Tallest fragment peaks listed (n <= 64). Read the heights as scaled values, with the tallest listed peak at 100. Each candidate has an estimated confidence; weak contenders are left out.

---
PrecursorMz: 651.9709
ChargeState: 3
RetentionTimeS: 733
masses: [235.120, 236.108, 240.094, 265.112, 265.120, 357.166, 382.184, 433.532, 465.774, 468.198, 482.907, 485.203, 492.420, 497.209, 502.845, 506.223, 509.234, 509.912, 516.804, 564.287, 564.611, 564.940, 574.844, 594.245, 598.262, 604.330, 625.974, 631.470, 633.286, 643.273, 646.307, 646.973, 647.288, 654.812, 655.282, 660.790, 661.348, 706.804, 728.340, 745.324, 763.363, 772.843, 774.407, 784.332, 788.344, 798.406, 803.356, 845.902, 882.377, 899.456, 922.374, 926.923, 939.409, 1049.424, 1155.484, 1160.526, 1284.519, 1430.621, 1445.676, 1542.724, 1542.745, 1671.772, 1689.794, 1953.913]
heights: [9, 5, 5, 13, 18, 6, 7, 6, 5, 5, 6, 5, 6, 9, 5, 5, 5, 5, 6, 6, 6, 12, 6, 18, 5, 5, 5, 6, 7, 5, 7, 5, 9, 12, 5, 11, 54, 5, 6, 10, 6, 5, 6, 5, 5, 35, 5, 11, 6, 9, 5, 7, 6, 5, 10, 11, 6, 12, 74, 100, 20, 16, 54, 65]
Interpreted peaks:
604.330 → y5
661.348 → y6
798.406 → y7
899.456 → y8
654.812 → y11²⁺
1445.676 → y12
1542.724 → y13
1689.794 → y14
926.923 → y15²⁺
265.120 → b2
509.234 → b4
647.288 → b10²⁺
763.363 → y13-NH3²⁺
1671.772 → y14-H2O
1953.913 → precursor
235.120 → int. PH
382.184 → int. FPH
497.209 → int. PHFD
745.324 → int. PHFDFT
Best candidate: TYFPHFDFTHGSEQIK (0.99)
Error: -7.6 ppm | Share of listed intensity explained: 62% | Bond coverage: 9 of 15 | Neutral mass: 1952.891 Da | Order taken from the database: F6-F8, S12-K16

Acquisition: Enzyme: trypsin.